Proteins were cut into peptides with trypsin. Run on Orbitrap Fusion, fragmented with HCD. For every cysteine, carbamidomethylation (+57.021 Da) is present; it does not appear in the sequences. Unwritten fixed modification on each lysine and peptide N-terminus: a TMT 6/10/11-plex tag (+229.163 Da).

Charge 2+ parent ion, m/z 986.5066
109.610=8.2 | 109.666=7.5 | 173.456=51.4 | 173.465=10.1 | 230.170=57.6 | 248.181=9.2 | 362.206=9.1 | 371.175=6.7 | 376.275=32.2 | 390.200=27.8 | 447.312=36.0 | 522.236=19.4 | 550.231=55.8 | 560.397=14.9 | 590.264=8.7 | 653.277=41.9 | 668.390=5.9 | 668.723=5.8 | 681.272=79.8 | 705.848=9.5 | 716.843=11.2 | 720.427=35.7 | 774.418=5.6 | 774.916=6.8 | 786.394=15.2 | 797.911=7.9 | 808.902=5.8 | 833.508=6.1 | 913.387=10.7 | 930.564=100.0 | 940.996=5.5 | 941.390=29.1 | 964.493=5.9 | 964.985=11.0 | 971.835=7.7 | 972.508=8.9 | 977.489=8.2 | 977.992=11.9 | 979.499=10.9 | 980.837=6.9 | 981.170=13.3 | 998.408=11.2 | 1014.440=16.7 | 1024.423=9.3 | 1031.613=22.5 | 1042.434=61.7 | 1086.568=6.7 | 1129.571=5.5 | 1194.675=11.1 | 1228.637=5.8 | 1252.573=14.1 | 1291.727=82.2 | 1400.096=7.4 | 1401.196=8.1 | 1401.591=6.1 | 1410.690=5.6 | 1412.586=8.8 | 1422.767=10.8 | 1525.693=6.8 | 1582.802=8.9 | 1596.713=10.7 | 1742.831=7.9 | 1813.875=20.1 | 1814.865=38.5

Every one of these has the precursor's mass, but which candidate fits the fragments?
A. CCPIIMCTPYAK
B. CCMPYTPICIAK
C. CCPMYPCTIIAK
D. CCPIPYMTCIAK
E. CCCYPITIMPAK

B fits best. Counting the matched b and y ions gives 8 for A, 19 for B, 13 for C, 12 for D and 8 for E.

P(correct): 90%
What each peak is:
930.564	y_6
1291.727	y_9
681.272	b_3
1042.434	b_6
230.170	tag ion
550.231	b_2
653.277	a_3
447.312	y_2
720.427	y_4
376.275	y_1
941.390	b_5
390.200	b_1
1031.613	y_7
522.236	a_2
1014.440	a_6
560.397	y_3
1252.573	b_8
977.992	precursor-NH3++
1194.675	y_8
1422.767	y_10
1596.713	b_11
913.387	a_5
1024.423	b_6-H2O
362.206	a_1
1582.802	y_11
977.489	precursor-H2O++
1525.693	b_10
371.175	int PIC
833.508	y_5